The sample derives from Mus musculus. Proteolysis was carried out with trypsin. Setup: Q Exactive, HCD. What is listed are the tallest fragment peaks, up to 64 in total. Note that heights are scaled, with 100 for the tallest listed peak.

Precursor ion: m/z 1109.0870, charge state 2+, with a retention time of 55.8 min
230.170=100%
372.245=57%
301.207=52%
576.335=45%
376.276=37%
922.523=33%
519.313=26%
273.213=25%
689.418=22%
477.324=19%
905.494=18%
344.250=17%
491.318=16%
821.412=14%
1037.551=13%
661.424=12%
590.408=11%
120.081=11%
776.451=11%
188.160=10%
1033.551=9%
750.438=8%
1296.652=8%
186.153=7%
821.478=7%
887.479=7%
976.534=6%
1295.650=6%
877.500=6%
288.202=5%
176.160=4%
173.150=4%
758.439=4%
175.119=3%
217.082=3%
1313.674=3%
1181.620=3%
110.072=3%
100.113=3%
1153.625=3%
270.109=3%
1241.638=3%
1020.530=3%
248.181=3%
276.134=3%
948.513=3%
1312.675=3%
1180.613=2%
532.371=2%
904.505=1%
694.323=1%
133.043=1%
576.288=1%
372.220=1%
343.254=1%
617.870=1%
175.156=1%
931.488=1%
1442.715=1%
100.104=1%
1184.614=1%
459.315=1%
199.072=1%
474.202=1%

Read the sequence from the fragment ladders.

Since the precursor at m/z 1109.0870 has charge 2+, its neutral mass is 2216.159 Da.

y ions, from the C-terminus, starting at water plus a proton (19.018):
y1 376.276: +357.258 = K(+229.16)
y2 477.324: +101.048 = T
y3 590.408: +113.084 = L/I
y4 750.438: +160.030 = C(+57.02)
y5 821.478: +71.040 = A
y6 922.523: +101.045 = T
y7 1037.551: +115.028 = possibly D
y8 1184.614: +147.063 = F
y9 1241.638: +57.024 = G
y10 1312.675: +71.037 = A
The whole peptide (MH+) lies 904.49 above the last y ion, matching a gap that this step does not resolve

b series, reading in from the N-terminus, initial value a proton (1.007):
b1 301.207: +300.200 = A with the terminal +229.16
b2 372.245: +71.038 = A
b3 519.313: +147.068 = F
b4 576.335: +57.022 = G
b5 689.418: +113.083 = L/I
b6 776.451: +87.033 = S
b7 905.494: +129.043 = E
b8 976.534: +71.040 = A
b9 1033.551: +57.017 = G
b10 1180.613: +147.062 = F
b11 1295.650: +115.037 = possibly D

Combined: [+229.1629]-AAFGLSEAGF[115.037 Da]TAC[+57.0215]LTK[+229.1629]. These steps give only the mass of each gap. L is written for L/I.

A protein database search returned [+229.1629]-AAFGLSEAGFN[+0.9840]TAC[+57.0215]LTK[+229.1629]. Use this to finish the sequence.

- N[+0.9840]: calculated 115.027, observed 115.037
Whole peptide: calculated 2216.155 Da, measured 2216.159.

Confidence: very strong
Marked peaks: 120.08 imm(F), 133.04 imm(C(cam)), 199.07 SE-H2O internal, 217.08 SE internal, 230.17 intact tag, 273.21 a(1), 276.13 AFG internal, 301.21 b(1), 344.25 a(2), 372.25 b(2), 376.28 y(1), 459.32 y(2)-H2O, 477.32 y(2), 491.32 a(3), 519.31 b(3), 576.34 b(4), 590.41 y(3), 661.42 a(5), 689.42 b(5), 750.44 y(4), 758.44 b(6)-H2O, 776.45 b(6), 821.48 y(5), 877.50 a(7), 887.48 b(7)-H2O, 904.51 y(6)-H2O, 905.49 b(7), 922.52 y(6), 976.53 b(8), 1020.53 y(7)-NH3, 1033.55 b(9), 1037.55 y(7), 1180.61 b(10), 1184.61 y(8), 1241.64 y(9), 1295.65 b(11), 1296.65 b(11) M+1, 1312.68 y(10), 1313.67 y(10) M+1